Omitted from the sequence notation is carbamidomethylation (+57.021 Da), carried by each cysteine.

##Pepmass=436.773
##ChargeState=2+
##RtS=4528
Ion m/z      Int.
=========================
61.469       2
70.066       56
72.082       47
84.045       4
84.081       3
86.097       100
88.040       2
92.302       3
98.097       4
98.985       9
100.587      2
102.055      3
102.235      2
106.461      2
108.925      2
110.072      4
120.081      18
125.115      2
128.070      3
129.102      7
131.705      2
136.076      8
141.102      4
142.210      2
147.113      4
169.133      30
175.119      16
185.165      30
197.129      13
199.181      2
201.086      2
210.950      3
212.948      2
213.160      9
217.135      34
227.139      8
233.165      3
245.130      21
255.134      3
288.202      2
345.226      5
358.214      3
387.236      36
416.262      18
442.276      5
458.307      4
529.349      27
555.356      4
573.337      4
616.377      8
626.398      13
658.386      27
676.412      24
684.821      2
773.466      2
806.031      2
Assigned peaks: 175.12 y1, 345.23 y3, 416.26 y4, 529.35 y5, 676.41 y6, 773.47 y7, 387.24 y7 2+, 197.13 b2, 169.13 a2, 217.14 PF-CO internal, 245.13 PF internal, 358.21 PFL internal, 70.07 Imm-P, 72.08 Imm-V, 86.10 Imm-L/I, 120.08 Imm-F
First choice: VPFLAVAR
Confidence: 99%
Could also be: none in contention
Mods: none
Chemical formula: C42H69N11O9
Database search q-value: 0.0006
Measured neutral mass: 871.531 Da

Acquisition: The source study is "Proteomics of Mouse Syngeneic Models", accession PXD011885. Organism of origin: Mus musculus. The sample: strain: EMT6; tumor type: breast cancer; extract: membrane-enriched fraction. Protease: trypsin. The instrument was Q Exactive, and the fragmentation method was HCD.